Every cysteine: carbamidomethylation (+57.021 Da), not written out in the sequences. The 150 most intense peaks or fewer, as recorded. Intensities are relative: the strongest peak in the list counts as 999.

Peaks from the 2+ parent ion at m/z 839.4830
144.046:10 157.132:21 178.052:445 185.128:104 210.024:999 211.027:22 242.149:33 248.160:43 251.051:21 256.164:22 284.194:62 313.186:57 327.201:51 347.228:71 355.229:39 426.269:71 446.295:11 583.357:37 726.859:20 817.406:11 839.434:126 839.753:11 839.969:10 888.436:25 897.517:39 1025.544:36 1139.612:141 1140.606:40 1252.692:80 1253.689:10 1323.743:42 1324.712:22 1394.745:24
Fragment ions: y2 (248.160); y3 (347.228); y4 (446.295); y5 (583.357); y8 (897.517); y10 (1139.612); y11 (1252.692); y12 (1323.743); y13 (1394.745); b2 (185.128); b3 (284.194); b4 (355.229); b5 (426.269); a2 (157.132); internal AVA (242.149); internal AAL (256.164); internal AVAA (313.186); y10+i (1140.606); y11+i (1253.689)
Peptide: IAVAALNQSNIHVVTK (prob. 99%)
Calculated mass: 1676.9574 Da
Precursor mass error: -3.5 ppm
Share of listed intensity explained: 34%
Bonds covered: 10 of 15
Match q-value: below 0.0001
Taxon: Pseudomonas putida
Order not fixed by the main ion series: I1-A2, N7-Q8, S9-I11, T15-K16

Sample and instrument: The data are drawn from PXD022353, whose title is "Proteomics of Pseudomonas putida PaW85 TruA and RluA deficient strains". The sample comes from Pseudomonas putida KT2440. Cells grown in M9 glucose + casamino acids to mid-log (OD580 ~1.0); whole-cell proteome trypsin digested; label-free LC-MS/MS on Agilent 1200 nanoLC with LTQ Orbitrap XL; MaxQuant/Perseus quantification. Proteins were cut into peptides with trypsin. The mass spectrometer was LTQ Orbitrap XL.